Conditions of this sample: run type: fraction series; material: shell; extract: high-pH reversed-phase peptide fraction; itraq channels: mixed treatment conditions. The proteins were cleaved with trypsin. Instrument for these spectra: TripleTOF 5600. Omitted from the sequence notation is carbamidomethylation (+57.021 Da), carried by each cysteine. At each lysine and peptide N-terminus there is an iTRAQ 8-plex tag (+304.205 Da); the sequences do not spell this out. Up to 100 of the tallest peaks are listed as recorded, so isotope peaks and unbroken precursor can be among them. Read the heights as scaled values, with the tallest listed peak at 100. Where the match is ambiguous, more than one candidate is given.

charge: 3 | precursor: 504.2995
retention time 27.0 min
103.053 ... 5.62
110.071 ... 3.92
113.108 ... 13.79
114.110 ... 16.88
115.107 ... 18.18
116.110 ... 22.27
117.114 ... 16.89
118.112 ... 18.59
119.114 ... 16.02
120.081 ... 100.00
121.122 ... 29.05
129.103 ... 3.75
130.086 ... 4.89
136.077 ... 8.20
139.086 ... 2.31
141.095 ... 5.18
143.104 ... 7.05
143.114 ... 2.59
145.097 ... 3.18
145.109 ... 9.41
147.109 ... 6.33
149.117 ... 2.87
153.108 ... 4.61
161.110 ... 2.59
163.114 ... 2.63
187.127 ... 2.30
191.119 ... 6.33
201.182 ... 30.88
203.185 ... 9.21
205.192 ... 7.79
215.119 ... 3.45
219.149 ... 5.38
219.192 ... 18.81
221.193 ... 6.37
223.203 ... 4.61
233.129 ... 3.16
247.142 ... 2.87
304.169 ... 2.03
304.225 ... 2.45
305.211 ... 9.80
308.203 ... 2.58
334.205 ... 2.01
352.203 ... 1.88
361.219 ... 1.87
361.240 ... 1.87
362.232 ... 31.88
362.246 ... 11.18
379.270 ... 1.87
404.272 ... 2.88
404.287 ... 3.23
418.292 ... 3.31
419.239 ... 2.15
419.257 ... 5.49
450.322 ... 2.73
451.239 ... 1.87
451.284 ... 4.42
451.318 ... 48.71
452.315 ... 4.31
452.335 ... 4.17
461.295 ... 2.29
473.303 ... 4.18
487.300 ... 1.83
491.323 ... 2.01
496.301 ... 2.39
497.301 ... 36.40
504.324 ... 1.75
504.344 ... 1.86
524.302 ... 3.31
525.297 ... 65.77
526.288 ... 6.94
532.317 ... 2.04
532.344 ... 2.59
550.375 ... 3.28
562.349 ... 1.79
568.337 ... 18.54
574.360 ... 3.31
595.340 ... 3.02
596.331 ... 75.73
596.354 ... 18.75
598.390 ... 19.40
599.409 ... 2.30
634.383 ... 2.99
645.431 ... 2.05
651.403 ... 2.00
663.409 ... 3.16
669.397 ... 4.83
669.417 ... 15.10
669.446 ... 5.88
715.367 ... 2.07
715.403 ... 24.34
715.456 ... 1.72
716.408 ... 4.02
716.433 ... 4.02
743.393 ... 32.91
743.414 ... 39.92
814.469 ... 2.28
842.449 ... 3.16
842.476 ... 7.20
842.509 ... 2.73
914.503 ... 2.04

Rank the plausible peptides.
GYAFVAFK - high, 99%

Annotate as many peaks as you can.
113.108 reporter, 114.110 reporter, 115.107 reporter, 116.110 reporter, 117.114 reporter, 118.112 reporter, 119.114 reporter, 121.122 reporter, 136.077 Imm-Y, 219.149 internal FV-CO, 247.142 internal FV, 305.211 whole tag, 362.232 b1, 451.318 y1, 497.301 a2, 525.297 b2, 568.337 a3, 596.331 b3, 598.390 y2, 669.417 y3, 715.403 a4, 716.408 a4 13C, 743.393 b4, 814.469 a5, 842.476 b5

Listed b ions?
b1, b2, b3, b4 and b5.

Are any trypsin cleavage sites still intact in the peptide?
No, none.